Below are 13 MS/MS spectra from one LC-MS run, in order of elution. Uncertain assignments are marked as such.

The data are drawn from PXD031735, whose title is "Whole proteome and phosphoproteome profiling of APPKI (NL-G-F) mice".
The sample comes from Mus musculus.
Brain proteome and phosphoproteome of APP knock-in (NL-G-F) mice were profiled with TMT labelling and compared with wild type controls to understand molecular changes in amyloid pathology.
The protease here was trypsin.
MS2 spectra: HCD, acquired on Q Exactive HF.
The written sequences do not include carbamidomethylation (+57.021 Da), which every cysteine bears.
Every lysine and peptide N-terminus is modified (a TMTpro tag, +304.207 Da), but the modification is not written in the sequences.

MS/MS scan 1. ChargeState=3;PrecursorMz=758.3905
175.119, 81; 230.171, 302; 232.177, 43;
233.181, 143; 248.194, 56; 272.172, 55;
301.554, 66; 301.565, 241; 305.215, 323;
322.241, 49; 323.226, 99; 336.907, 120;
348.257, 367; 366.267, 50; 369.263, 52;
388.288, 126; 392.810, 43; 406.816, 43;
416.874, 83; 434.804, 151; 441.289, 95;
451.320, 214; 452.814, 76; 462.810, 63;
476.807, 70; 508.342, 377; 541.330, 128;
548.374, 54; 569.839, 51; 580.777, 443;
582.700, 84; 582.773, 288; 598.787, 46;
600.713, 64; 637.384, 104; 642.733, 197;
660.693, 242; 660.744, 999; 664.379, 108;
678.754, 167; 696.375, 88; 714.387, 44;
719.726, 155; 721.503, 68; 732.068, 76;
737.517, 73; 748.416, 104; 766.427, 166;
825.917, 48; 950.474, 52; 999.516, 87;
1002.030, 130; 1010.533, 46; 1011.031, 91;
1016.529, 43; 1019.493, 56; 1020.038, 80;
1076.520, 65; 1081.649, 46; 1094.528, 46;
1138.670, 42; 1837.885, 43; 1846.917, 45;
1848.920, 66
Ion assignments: {"whole tag": 305.215, "b1++": 369.263, "b3++": 441.289, "y1": 451.320, "b4++": 476.807, "y2": 508.342, "b5++": 541.330, "b6++": 569.839, "y3": 637.384, "b1": 737.517, "y4-H2O": 748.416, "y4": 766.427, "y6-H3PO4": 950.474, "b5": 1081.649, "y8-H3PO4": 1094.528, "b6": 1138.670}
Possible sequences:
  KGSAEGSS(ph)DEEGK (75%)
  KGSAEGS(ph)SDEEGK (25%)
The site of the modification is ambiguous.
Precursor neutral mass: 2272.150 Da

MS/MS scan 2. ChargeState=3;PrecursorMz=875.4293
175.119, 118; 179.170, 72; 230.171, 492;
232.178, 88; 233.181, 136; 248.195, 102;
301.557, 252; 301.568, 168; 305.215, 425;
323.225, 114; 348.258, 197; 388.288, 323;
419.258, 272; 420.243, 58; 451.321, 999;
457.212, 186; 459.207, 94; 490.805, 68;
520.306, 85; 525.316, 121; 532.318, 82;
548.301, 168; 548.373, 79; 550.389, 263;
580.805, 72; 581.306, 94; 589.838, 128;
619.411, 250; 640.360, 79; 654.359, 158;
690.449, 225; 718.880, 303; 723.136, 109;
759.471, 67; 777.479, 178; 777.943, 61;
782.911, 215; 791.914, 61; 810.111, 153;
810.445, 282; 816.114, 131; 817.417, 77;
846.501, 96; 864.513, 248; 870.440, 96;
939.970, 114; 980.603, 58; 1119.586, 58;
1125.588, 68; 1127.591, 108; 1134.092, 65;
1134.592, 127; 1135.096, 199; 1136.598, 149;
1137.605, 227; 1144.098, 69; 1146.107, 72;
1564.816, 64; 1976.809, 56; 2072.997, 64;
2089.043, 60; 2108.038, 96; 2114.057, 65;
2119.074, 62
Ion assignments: {"whole tag": 305.215, "b1": 419.258, "y1": 451.321, "b3++": 490.805, "a2": 520.306, "b4-H3PO4++": 525.316, "b2": 548.301, "y2": 550.389, "b5-H3PO4++": 589.838, "y3-H3PO4": 619.411, "b6-H3PO4++": 654.359, "y4-H3PO4": 690.449, "b7-H3PO4++": 718.880, "y5-H3PO4": 777.479, "b8-H3PO4++": 782.911, "y6-H3PO4": 864.513, "b3": 980.603, "b8-H3PO4": 1564.816, "y13-H3PO4": 2108.038}
Possible sequences:
  NEKS(ph)EEEQSSAS(ph)VK (98%)
Precursor neutral mass: 2623.266 Da

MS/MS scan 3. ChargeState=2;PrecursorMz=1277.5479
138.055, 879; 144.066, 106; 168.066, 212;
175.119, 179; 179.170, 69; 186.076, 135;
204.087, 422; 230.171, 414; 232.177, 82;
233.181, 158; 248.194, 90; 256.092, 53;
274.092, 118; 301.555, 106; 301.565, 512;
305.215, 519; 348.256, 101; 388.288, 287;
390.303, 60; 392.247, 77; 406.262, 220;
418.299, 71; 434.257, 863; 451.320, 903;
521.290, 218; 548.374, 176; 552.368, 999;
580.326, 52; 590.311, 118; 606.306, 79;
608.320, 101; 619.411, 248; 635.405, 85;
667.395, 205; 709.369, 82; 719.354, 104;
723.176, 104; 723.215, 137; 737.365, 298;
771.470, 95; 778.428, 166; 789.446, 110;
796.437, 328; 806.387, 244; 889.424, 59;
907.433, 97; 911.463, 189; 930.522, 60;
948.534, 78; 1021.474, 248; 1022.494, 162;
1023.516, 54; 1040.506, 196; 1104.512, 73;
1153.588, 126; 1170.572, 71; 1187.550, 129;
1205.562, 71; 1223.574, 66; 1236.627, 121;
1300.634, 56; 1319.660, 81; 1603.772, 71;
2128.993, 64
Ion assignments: {"whole tag": 305.215, "a1": 406.262, "b1": 434.257, "y1": 451.320, "b2": 521.290, "y2": 552.368, "a3": 580.326, "b3-H2O": 590.311, "b3": 608.320, "y3": 667.395, "a4": 709.369, "b4-H2O": 719.354, "b4": 737.365, "y4-H2O": 778.428, "y4": 796.437, "b5-H3PO4": 806.387, "b6-H3PO4": 907.433, "y5": 911.463, "b7-H3PO4": 1021.474, "y6-H2O": 1022.494, "y6": 1040.506, "y7": 1153.588, "y8-H3PO4": 1236.627}
Possible sequences:
  ESSES(ph)TNTT(ph)IEDEDTK (50%)
  ESSEST(ph)NTT(ph)IEDEDTK (20%)
  ESSESTNT(ph)T(ph)IEDEDTK (10%)
The site of the modification is ambiguous.
Precursor neutral mass: 2553.081 Da

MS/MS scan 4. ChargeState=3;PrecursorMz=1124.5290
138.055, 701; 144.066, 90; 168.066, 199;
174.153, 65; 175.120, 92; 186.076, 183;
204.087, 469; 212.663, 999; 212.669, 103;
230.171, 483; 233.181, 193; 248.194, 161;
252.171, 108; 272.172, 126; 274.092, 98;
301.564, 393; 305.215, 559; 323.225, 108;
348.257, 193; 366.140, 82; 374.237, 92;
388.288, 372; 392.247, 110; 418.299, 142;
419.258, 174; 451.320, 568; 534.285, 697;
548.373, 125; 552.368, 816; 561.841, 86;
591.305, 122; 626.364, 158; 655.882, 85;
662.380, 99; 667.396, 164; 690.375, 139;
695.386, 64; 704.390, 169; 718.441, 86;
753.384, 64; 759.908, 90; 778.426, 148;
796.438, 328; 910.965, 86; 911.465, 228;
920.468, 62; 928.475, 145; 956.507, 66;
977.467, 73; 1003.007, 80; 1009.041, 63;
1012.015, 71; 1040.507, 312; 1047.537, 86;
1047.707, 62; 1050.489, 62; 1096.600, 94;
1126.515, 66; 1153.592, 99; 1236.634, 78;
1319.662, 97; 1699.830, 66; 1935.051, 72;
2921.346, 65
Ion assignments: {"whole tag": 305.215, "b1": 419.258, "y1": 451.320, "b2": 534.285, "y2": 552.368, "b5++": 561.841, "b3": 591.305, "b6++": 626.364, "a4": 662.380, "y3": 667.396, "b4": 690.375, "b8-H3PO4++": 704.390, "int GVKE": 718.441, "b8++": 753.384, "y4-H2O": 778.426, "y4": 796.438, "y5": 911.465, "y6": 1040.507, "y7": 1153.592, "y8-H3PO4": 1236.634}
Possible sequences:
  NDGVKESS(ph)ESTNTT(ph)IEDEDTK (35%)
  NDGVKES(ph)SESTNTT(ph)IEDEDTK (20%)
  NDGVKESS(ph)ES(ph)TNTTIEDEDTK (10%)
  NDGVKESS(ph)EST(ph)NTTIEDEDTK (5%)
The site of the modification is ambiguous.
Precursor neutral mass: 3370.565 Da

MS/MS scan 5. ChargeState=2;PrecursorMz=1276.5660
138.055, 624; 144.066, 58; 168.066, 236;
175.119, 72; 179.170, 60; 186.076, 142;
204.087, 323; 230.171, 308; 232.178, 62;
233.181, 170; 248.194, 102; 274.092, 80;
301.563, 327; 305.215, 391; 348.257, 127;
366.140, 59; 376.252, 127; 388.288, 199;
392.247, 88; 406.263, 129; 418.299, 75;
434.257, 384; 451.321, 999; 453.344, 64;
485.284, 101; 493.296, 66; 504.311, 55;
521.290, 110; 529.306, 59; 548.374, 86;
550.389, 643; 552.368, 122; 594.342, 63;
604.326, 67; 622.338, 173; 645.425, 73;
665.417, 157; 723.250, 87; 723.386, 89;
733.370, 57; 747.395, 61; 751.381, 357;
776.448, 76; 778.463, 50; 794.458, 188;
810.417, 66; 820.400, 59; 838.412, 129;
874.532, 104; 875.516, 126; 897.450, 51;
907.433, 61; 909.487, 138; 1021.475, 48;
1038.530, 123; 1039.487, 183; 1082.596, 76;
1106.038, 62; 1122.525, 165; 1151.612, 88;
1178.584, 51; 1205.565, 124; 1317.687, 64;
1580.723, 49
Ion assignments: {"whole tag": 305.215, "a1": 406.263, "b1": 434.257, "y1": 451.321, "a2": 493.296, "b2": 521.290, "y2": 550.389, "a3": 594.342, "b3-H2O": 604.326, "b3": 622.338, "y3": 665.417, "a4": 723.386, "b4-H2O": 733.370, "b4": 751.381, "y4-H2O": 776.448, "y4": 794.458, "a5": 810.417, "b5-H2O": 820.400, "b5": 838.412, "b6-H2O": 907.433, "y5": 909.487, "b7-H2O": 1021.475, "y6": 1038.530, "b7": 1039.487, "b8-H3PO4": 1122.525, "y7": 1151.612}
Possible sequences:
  ESTESSNT(ph)T(ph)IEDEDVK (85%)
  ESTESS(ph)NTT(ph)IEDEDVK (10%)
The site of the modification is ambiguous.
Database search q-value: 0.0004 | Precursor neutral mass: 2551.117 Da

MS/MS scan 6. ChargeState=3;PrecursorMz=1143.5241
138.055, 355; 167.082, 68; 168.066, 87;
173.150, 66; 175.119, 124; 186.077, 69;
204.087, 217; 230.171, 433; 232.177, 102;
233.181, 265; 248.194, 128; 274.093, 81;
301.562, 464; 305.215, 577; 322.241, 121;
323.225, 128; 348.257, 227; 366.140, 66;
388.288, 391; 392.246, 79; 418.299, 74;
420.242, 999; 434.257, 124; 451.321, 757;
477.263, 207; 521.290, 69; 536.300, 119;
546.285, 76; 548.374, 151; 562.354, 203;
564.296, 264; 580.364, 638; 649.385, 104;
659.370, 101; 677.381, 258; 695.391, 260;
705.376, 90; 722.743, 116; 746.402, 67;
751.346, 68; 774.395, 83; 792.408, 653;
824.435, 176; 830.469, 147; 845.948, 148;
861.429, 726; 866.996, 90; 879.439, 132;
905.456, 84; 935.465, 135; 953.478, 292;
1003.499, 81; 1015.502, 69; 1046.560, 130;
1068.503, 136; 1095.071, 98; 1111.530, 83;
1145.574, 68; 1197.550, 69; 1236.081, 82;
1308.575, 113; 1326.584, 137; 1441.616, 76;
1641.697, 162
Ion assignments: {"whole tag": 305.215, "y1": 451.321, "b3-NH3": 546.285, "y2-H2O": 562.354, "y2": 580.364, "b4-NH3": 659.370, "y3-H2O": 677.381, "y3": 695.391, "b5-NH3": 774.395, "y4": 824.435, "int PGKQD": 830.469, "y5-H2O": 935.465, "y5": 953.478, "y6": 1068.503, "y7": 1197.550, "y16++": 1236.081, "y8-H2O": 1308.575, "y8": 1326.584, "y9": 1441.616, "y11": 1641.697}
Possible sequences:
  NGSLDS(ph)PGKQDAEDEEDEEDEK (99%)
Precursor neutral mass: 3427.550 Da

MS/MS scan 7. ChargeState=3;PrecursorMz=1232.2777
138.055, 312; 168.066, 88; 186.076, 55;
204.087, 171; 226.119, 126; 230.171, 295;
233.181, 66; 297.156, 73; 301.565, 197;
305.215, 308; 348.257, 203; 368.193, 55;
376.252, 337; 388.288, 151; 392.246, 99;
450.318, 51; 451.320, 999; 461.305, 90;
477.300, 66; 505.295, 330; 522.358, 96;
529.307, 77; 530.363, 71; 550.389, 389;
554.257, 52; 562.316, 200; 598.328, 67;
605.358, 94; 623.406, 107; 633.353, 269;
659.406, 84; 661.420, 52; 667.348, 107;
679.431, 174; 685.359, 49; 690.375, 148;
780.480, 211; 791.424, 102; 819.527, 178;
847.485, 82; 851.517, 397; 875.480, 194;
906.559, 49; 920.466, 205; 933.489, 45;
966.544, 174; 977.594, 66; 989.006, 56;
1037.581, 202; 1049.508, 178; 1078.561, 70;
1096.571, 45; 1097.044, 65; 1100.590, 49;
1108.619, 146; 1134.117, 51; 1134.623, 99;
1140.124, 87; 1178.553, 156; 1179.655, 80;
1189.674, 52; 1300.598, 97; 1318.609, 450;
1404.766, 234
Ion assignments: {"int PQ": 226.119, "int PQA": 297.156, "whole tag": 305.215, "a1": 348.257, "int PQAA": 368.193, "b1": 376.252, "y1": 451.320, "a2": 477.300, "b2": 505.295, "int PK": 530.363, "y2": 550.389, "int PQAAAD": 554.257, "b3": 562.316, "a4": 605.358, "b4": 633.353, "int PKE": 659.406, "y3-H2O": 661.420, "y3": 679.431, "b5": 690.375, "y4": 780.480, "b6": 791.424, "y5": 851.517, "int PKESE": 875.480, "b7": 920.466, "y6": 966.544, "b14-H3PO4++": 989.006, "y7": 1037.581, "b8": 1049.508, "b16-H3PO4++": 1097.044, "y8": 1108.619, "y16++": 1140.124, "b9": 1178.553, "y9": 1179.655, "b11-H3PO4": 1318.609, "y11": 1404.766}
Possible sequences:
  AEGAGTEEEGT(ph)PKESEPQAAADATEVK (98%)
Precursor neutral mass: 3693.811 Da

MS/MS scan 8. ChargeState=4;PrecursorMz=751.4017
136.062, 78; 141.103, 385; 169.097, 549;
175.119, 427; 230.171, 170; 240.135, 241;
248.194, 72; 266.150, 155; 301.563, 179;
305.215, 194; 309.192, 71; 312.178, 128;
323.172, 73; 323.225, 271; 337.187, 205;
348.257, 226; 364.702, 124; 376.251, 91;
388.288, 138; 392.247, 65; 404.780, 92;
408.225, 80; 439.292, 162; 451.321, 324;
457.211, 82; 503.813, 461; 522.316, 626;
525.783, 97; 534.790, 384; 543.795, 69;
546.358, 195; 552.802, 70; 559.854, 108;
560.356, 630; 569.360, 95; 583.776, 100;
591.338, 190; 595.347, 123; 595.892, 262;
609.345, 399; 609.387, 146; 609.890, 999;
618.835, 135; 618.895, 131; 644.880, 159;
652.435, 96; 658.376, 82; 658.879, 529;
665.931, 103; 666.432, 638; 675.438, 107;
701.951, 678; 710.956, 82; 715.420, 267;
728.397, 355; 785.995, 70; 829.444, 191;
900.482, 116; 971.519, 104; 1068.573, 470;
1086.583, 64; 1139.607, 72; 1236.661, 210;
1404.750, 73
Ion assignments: {"int AP-CO": 141.103, "int AP": 169.097, "y1": 175.119, "int APA": 240.135, "int PAP": 266.150, "whole tag": 305.215, "y2": 312.178, "int APAP": 337.187, "a1": 348.257, "y6-H3PO4++": 364.702, "b1": 376.251, "b2++": 404.780, "int PAPAA": 408.225, "b3-H3PO4++": 439.292, "b4-H3PO4++": 503.813, "y4": 522.316, "y10-H3PO4++": 534.790, "b4-H2O++": 543.795, "b4++": 552.802, "b5-H3PO4++": 560.356, "y10++": 583.776, "y5-H3PO4": 591.338, "b5++": 609.345, "b6-H3PO4++": 609.890, "y12-H3PO4++": 618.835, "b6++": 658.879, "b7-H3PO4++": 666.432, "b8-H3PO4++": 701.951, "b7++": 715.420, "y6-H3PO4": 728.397, "b10-H3PO4++": 785.995, "y7-H3PO4": 829.444, "y8-H3PO4": 900.482, "y9-H3PO4": 971.519, "y10-H3PO4": 1068.573, "b4-H2O": 1086.583, "y11-H3PO4": 1139.607, "y12-H3PO4": 1236.661, "y14-H3PO4": 1404.750}
Possible sequences:
  AKS(ph)ELVLAPAPAPAATHS(ph)PLHR (99%)
Precursor neutral mass: 3001.578 Da

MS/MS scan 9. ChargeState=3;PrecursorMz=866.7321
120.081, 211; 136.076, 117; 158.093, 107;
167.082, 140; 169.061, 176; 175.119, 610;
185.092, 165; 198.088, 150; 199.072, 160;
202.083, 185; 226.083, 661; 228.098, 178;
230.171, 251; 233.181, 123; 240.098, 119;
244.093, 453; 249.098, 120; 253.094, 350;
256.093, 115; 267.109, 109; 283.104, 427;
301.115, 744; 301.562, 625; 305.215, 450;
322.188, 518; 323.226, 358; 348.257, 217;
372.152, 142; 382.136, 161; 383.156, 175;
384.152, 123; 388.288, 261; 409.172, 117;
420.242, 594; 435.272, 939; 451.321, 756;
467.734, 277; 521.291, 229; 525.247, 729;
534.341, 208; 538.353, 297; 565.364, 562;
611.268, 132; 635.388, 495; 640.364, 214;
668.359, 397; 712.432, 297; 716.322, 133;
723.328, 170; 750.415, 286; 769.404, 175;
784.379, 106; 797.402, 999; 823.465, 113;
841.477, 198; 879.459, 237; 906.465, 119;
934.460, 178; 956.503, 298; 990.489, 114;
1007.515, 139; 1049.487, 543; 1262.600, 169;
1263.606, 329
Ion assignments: {"imm F": 120.081, "whole tag": 305.215, "int EHD": 382.136, "b1": 420.242, "y1": 451.321, "b5++": 467.734, "b2": 521.291, "b6++": 525.247, "y2": 565.364, "a3": 640.364, "b3": 668.359, "y3": 712.432, "b10-H3PO4++": 716.322, "a4": 769.404, "b4": 797.402, "y4-H2O": 823.465, "y4": 841.477, "a5": 906.465, "b5": 934.460, "y5": 956.503, "b6": 1049.487}
Possible sequences:
  DTFEHDPSES(ph)IDEFNK (60%)
  DTFEHDPS(ph)ESIDEFNK (35%)
The site of the modification is ambiguous.
Precursor neutral mass: 2597.174 Da

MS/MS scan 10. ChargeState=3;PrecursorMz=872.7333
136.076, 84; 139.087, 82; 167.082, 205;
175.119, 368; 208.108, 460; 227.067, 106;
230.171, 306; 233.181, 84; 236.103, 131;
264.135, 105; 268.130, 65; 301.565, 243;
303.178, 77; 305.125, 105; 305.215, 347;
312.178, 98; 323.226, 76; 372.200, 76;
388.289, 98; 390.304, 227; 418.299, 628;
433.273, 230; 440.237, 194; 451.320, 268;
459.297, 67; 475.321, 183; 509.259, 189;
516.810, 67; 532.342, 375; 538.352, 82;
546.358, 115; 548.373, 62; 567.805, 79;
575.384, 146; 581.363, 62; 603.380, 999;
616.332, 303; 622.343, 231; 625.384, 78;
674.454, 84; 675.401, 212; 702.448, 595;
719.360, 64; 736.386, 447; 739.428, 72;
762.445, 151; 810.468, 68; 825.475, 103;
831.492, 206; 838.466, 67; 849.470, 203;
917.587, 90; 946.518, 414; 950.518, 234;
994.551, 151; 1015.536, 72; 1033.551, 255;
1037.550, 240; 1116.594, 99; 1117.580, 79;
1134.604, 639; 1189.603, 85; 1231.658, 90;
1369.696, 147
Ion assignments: {"y1": 175.119, "whole tag": 305.215, "y2": 312.178, "a1": 390.304, "b1": 418.299, "y4": 440.237, "b2": 475.321, "y5-H3PO4": 509.259, "b3": 532.342, "y11-H3PO4++": 567.805, "a4": 575.384, "b4": 603.380, "y12-H3PO4++": 616.332, "y6-H3PO4": 622.343, "a5": 674.454, "b5": 702.448, "y7-H3PO4": 736.386, "b6": 831.492, "y8-H3PO4": 849.470, "b7": 946.518, "y9-H3PO4": 950.518, "b8-H2O": 1015.536, "b8": 1033.551, "y10-H3PO4": 1037.550, "y11-H3PO4": 1134.604, "b10-H3PO4": 1189.603, "y12-H3PO4": 1231.658}
Possible sequences:
  LGGAVEDSSS(ph)PPSTLNLS(ph)GAHR (85%)
  LGGAVEDSS(ph)SPPSTLNLS(ph)GAHR (5%)
The site of the modification is ambiguous.
Precursor neutral mass: 2615.178 Da

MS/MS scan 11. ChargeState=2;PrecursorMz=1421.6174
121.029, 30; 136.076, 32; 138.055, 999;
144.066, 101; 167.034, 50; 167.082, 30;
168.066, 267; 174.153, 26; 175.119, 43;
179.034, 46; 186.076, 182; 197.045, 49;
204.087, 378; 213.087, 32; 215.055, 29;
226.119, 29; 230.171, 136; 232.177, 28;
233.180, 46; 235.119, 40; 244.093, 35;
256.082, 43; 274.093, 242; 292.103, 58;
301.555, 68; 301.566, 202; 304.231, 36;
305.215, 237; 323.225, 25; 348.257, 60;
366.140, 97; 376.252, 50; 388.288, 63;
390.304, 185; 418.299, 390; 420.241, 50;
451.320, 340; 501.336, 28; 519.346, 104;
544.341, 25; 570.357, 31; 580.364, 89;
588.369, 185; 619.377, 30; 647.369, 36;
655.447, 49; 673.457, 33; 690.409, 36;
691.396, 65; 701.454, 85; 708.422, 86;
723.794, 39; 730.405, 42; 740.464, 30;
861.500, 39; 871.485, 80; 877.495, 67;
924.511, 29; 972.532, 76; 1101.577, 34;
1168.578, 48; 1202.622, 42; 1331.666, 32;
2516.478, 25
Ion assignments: {"imm Y": 136.076, "whole tag": 305.215, "a1": 390.304, "b1": 418.299, "y1": 451.320, "b2-H2O": 501.336, "b2": 519.346, "y2": 580.364, "b3-H3PO4": 588.369, "y3-H2O": 690.409, "y3-NH3": 691.396, "b4-H3PO4": 701.454, "y3": 708.422, "y4": 871.485, "y5": 972.532, "y6": 1101.577, "y7": 1202.622, "y8": 1331.666}
Possible sequences:
  LTS(ph)IGS(ph)DEDEETETYQEK (90%)
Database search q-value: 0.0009 | Precursor neutral mass: 2841.220 Da

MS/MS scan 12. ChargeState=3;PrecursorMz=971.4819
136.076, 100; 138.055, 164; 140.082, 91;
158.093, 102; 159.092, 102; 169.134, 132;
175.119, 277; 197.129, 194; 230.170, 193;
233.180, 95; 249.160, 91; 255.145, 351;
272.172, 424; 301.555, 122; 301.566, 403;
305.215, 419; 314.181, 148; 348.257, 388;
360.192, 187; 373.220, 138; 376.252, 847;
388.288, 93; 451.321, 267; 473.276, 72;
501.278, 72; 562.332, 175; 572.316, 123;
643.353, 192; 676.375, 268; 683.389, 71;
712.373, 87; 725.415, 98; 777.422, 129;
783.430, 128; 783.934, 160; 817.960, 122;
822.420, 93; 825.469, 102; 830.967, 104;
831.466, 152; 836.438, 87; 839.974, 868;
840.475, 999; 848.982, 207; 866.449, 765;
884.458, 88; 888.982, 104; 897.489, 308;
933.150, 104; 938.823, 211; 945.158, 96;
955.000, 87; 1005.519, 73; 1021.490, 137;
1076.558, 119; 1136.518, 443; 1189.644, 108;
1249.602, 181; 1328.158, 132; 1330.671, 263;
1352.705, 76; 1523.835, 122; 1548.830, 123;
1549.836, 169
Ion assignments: {"imm Y": 136.076, "y1-NH3": 158.093, "imm W": 159.092, "int PV-CO": 169.134, "y1": 175.119, "int PV": 197.129, "y2-NH3": 255.145, "y2": 272.172, "whole tag": 305.215, "a1": 348.257, "int PVY": 360.192, "y3": 373.220, "b1": 376.252, "int LPVY": 473.276, "y4": 501.278, "b2": 562.332, "y5": 572.316, "y6": 643.353, "b3": 676.375, "y7-H3PO4": 712.373, "b4": 777.422, "y15-H3PO4++": 783.430, "y15-H3PO4++ isotope": 783.934, "y16-H3PO4++": 839.974, "y16-H3PO4++ isotope": 840.475, "y9-H3PO4": 866.449, "y17-H3PO4++": 897.489, "p-H3PO4+++": 938.823, "y18-H3PO4++": 955.000, "b6": 1021.490, "b7": 1136.518, "b8": 1249.602}
Possible sequences:
  AWNTEDDLPVYLARPGS(ph)AAQTPR (99%)
Precursor neutral mass: 2911.424 Da

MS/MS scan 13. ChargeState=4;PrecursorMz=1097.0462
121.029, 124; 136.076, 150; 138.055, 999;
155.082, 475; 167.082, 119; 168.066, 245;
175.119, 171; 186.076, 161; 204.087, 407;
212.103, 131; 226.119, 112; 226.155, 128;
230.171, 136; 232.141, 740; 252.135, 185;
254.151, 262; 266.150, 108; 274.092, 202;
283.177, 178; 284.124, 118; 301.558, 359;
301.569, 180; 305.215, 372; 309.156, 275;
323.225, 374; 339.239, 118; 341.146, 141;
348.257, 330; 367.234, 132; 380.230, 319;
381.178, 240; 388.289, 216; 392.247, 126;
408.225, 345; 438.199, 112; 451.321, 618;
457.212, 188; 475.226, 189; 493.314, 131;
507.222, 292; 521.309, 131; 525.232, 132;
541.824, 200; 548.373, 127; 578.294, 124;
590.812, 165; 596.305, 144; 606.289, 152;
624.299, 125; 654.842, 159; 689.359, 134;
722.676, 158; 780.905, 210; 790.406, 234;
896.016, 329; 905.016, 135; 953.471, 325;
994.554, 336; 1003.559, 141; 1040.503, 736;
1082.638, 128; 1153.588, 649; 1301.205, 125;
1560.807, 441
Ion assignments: {"imm Y": 136.076, "y1": 175.119, "int GPG": 212.103, "int GAP": 226.119, "y2": 232.141, "int PPG": 252.135, "int VPG": 254.151, "int PGE": 284.124, "whole tag": 305.215, "int PGPG": 309.156, "int DGAP": 341.146, "int PIGV": 367.234, "int PPGE": 381.178, "int PGPGV": 408.225, "int PPGEG": 438.199, "y4-H2O": 457.212, "y4": 475.226, "b6-H3PO4++": 493.314, "int PGPGVI": 521.309, "int PPGEGS": 525.232, "b7-H2O++": 590.812, "b9-H2O++": 654.842, "y6": 689.359, "y15++": 780.905, "y7": 790.406, "b15-H3PO4++": 905.016, "y8": 953.471, "y9": 1040.503, "y10": 1153.588, "y15": 1560.807}
Possible sequences:
  RVSRS(ph)LDGAPIGVVDQS(ph)PPGEGSVPGPGVISYTTIQDGR (35%)
  RVS(ph)RSLDGAPIGVVDQS(ph)PPGEGSVPGPGVISYTTIQDGR (35%)
  RVS(ph)RS(ph)LDGAPIGVVDQSPPGEGSVPGPGVISYTTIQDGR (5%)
  RVSRS(ph)LDGAPIGVVDQSPPGEGS(ph)VPGPGVISYTTIQDGR (5%)
The site of the modification is ambiguous.
Precursor neutral mass: 4384.156 Da